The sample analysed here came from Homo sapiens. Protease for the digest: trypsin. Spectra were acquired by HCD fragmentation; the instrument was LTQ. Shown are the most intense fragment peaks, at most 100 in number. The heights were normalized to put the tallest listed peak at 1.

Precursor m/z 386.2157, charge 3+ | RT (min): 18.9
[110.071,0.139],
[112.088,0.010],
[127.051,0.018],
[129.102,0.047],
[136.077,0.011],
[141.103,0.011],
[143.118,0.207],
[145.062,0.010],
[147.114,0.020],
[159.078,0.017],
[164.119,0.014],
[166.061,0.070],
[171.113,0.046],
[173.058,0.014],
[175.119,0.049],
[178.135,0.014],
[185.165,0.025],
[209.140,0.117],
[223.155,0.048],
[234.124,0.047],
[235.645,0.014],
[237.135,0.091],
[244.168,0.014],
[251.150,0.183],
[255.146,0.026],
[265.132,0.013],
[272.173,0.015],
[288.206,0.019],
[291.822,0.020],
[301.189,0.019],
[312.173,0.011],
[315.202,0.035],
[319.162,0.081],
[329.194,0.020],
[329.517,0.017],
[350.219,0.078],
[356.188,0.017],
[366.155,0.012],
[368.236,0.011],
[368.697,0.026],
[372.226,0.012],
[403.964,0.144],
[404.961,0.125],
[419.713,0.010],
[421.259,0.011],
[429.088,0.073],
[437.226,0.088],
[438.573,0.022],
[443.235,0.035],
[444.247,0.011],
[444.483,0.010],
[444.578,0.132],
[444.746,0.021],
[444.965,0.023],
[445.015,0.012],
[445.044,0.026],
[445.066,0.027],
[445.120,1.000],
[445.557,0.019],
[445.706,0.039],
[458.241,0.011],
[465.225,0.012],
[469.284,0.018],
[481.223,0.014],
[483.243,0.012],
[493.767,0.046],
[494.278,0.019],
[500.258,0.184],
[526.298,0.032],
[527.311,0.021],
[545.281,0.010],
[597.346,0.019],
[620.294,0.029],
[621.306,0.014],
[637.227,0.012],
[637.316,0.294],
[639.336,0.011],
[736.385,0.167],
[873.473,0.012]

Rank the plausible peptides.
AVLHVHGGGGPR (firm, 99%)

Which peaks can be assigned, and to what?
y1 at 175.119 | y2 at 272.173 | y3 at 329.194 | y5 at 443.235 | y6 at 500.258 | y7 at 637.316 | y7++ at 319.162 | y8 at 736.385 | y8++ at 368.697 | y9++ at 437.226 | y10++ at 493.767 | y10+++ at 329.517 | b2 at 171.113 | b4 at 421.259 | y2-NH3 at 255.146 | y7-NH3 at 620.294 | a2 at 143.118 | VLH internal at 350.219 | immonium H at 110.071 | immonium R-NH3 at 112.088